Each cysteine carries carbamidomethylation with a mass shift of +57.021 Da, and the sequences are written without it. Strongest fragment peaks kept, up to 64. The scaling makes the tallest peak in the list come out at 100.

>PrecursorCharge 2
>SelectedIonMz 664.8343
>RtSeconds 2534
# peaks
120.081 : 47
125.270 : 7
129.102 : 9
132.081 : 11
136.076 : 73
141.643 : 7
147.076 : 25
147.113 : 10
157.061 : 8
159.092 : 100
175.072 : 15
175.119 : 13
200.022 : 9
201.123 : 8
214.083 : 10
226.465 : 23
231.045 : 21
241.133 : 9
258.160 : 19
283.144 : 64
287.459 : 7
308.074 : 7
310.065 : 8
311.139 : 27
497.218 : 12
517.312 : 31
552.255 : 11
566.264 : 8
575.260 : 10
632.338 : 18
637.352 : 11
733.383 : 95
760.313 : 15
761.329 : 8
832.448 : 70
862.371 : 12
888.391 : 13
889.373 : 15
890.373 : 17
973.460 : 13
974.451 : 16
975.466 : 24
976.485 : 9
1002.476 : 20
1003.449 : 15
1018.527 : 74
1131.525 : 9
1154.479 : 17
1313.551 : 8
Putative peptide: FYWVTDTQLR - confident
Monoisotopic mass: 1327.6561 Da | Mass error: -1.5 ppm | Explained intensity: 58% | Bond coverage: 6 of 9 | Neutral mass: 1327.654 Da | Residues the ladder does not order: F1-Y2, T7-L9
Annotated peaks:
m/z 120.08: imm(F)
m/z 136.08: imm(Y)
m/z 159.09: imm(W)
m/z 175.12: y1
m/z 201.12: internal VT
m/z 283.14: a2
m/z 311.14: b2
m/z 497.22: b3
m/z 517.31: y4
m/z 632.34: y5
m/z 733.38: y6
m/z 832.45: y7
m/z 1018.53: y8

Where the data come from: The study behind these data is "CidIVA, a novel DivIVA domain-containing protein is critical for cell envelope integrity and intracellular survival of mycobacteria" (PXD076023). Sample details: organism: Mycobacterium smegmatis; material: cell lysate immunoprecipitate; treatment: anti-FLAG pull-down; time: 12 h growth. Digested with trypsin. Recorded with HCD fragmentation (instrument: orbitrap).